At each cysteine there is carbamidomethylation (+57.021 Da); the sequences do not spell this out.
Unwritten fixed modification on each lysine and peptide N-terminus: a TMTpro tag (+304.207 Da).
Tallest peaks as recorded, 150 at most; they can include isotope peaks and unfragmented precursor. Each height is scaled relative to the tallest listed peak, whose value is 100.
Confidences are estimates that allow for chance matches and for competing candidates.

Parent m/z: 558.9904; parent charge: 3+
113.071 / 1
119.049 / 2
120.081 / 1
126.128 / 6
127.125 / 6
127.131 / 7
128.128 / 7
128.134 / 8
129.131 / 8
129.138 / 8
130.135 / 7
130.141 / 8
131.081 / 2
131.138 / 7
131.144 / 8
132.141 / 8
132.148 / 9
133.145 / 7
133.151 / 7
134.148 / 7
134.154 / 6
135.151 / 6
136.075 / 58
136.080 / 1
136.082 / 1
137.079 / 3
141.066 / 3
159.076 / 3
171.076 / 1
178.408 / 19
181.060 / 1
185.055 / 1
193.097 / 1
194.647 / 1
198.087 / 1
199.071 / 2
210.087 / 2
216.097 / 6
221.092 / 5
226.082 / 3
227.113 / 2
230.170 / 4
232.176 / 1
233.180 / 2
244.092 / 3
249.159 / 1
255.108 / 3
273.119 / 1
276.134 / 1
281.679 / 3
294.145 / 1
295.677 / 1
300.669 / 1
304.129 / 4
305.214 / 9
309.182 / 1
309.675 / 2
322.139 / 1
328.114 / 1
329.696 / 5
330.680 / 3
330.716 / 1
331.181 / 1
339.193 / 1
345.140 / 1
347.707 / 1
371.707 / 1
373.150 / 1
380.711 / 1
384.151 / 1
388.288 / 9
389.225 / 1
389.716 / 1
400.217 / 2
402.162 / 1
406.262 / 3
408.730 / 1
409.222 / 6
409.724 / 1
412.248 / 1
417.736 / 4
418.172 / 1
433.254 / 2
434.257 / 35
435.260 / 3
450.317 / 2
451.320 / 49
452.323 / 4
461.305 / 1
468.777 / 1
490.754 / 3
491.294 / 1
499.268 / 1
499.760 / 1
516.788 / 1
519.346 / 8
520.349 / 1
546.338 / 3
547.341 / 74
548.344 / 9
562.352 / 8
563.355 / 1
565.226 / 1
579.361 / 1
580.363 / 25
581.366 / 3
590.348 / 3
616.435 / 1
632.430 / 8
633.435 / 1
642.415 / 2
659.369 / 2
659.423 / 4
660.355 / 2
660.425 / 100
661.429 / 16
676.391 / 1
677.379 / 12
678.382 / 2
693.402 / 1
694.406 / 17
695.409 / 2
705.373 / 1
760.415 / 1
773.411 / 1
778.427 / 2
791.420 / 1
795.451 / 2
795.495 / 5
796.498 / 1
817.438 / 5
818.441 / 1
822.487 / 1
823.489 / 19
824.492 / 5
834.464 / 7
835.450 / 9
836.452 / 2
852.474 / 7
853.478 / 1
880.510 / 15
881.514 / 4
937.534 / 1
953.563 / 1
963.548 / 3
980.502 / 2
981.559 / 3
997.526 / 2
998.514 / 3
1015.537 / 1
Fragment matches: y1 +K = 451.320 | y2 +E = 580.363 | y3 +N = 694.406 | y3²⁺ = 347.707 | y4 +T = 795.451 | y5 +G = 852.474 | y6 +Y = 1015.537 | b1 +E = 434.257 | b2 +I = 547.341 | b3 +L = 660.425 | b4 +Y = 823.489 | b5 +G = 880.510 | b6 +T = 981.559 | y2-H2O = 562.352 | y2-H2O²⁺ = 281.679 | y3-H2O = 676.391 | y3-NH3 = 677.379 | y3-NH3²⁺ = 339.193 | y4-NH3 = 778.427 | y4-H2O²⁺ = 389.225 | y4-NH3²⁺ = 389.716 | y5-H2O = 834.464 | y5-NH3 = 835.450 | y5-H2O²⁺ = 417.736 | y6-H2O = 997.526 | y6-NH3 = 998.514 | y6-H2O²⁺ = 499.268 | y6-NH3²⁺ = 499.760 | b3-H2O = 642.415 | b6-H2O = 963.548 | a1 = 406.262 | a2 = 519.346 | a3 = 632.430 | a4 = 795.495 | a6 = 953.563 | internal GT-CO = 131.081 | internal GT-H2O = 141.066 | internal GT = 159.076 | internal YG-CO = 193.097 | internal TN-H2O = 198.087 | internal TN = 216.097 | internal YG = 221.092 | internal NE-H2O = 226.082 | internal NE = 244.092 | internal GTN-H2O = 255.108 | internal GTN = 273.119 | internal YGT-H2O = 304.129 | internal YGT = 322.139 | internal TNE = 345.140 | internal GTNE = 402.162 | immonium Y = 136.075 | intact tag = 305.214 | tag reporter = 126.128 | tag reporter = 127.125 | tag reporter = 127.131 | tag reporter = 128.128 | tag reporter = 128.134 | tag reporter = 129.131 | tag reporter = 129.138 | tag reporter = 130.135 | tag reporter = 130.141 | tag reporter = 131.138 | tag reporter = 131.144 | tag reporter = 132.141 | tag reporter = 132.148 | tag reporter = 133.145 | tag reporter = 133.151 | tag reporter = 134.148 | tag reporter = 134.154 | tag reporter = 135.151 | immonium Y M+1 = 137.079 | b1 M+1 = 435.260 | y1 M+1 = 452.323 | a2 M+1 = 520.349 | b2 M+1 = 548.344 | y2-H2O M+1 = 563.355 | y2 M+1 = 581.366 | a3 M+1 = 633.435 | b3 M+1 = 661.429 | y3-NH3 M+1 = 678.382 | y3 M+1 = 695.409 | a4 M+1 = 796.498 | b4 M+1 = 824.492 | y5-NH3 M+1 = 836.452 | y5 M+1 = 853.478 | b5 M+1 = 881.514
Best candidate: EILYGTNEK
Certainty: very strong
Calculated mass: 1673.9485 Da | Precursor mass error: +0.5 ppm | Matched intensity: 85% | Bond coverage: 8 of 8 | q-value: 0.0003 | Species: Homo sapiens | Residues the ladder does not order: none

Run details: Organism(s): Homo sapiens. Conditions of this sample: strain: HCT116; material: cell lysate; extract: soluble fraction after 48-58 °C heat gradient; multiplexed treatments: water control, O-acetyl-ADP-ribose, ADP-ribose, nicotinamide, NAD, AMP (1 mM each). Proteins were cut into peptides with trypsin. MS2 spectra: HCD, acquired on Orbitrap Fusion Lumos.